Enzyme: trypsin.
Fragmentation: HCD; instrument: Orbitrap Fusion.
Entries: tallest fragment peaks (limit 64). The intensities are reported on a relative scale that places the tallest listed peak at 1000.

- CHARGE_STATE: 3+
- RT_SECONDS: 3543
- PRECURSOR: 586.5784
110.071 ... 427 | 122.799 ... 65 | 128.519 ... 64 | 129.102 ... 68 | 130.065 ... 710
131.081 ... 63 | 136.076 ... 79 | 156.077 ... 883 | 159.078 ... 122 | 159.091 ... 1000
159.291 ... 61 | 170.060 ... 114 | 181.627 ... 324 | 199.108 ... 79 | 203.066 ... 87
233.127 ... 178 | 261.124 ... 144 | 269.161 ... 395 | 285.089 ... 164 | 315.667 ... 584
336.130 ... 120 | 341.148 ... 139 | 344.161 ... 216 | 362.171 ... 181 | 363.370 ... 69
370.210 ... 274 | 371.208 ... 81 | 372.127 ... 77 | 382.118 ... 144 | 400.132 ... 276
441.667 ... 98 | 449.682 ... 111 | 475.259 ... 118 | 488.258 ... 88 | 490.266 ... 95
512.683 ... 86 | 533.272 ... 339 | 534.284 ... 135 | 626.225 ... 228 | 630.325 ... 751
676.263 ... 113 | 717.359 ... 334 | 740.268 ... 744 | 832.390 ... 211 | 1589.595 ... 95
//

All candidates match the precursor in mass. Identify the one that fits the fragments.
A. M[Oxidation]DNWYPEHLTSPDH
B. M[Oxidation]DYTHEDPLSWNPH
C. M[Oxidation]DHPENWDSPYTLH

Selected: C, M[Oxidation]DHPENWDSPYTLH. Matched ions (b and y): 1 for A, 1 for B and 11 for C.

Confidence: 0.95
What each peak is: imm. H (110.071) | imm. Y (136.076) | y1 (156.077) | imm. W (159.091) | int(DS) (203.066) | int(PY-CO) (233.127) | int(PY) (261.124) | y2 (269.161) | y5^2+ (315.667) | b3-CH4SO (336.130) | int(PEN) (341.148) | int(PYT-H2O) (344.161) | int(PYT) (362.171) | y3 (370.210) | b3-H2O (382.118) | b3 (400.132) | int(PYTL) (475.259) | b8-NH3^2+ (512.683) | y4 (533.272) | b5 (626.225) | y5 (630.325) | y6 (717.359) | b6 (740.268) | y7 (832.390)